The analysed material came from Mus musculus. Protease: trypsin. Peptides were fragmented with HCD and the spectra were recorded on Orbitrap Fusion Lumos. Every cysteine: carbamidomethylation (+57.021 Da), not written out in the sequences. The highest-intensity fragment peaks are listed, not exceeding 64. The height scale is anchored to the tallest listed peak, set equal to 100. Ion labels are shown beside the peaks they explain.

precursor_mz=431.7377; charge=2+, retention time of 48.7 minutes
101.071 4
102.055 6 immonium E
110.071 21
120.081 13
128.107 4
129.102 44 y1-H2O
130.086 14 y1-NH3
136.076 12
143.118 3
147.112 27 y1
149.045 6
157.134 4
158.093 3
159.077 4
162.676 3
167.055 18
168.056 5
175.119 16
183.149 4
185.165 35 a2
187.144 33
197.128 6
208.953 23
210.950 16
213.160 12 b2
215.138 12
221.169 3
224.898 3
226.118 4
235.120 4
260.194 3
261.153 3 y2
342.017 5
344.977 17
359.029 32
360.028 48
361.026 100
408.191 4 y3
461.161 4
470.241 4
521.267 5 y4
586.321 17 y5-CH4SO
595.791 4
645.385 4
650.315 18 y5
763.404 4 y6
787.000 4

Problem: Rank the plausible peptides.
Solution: {"VLELM[Oxidation]NK": 0.99}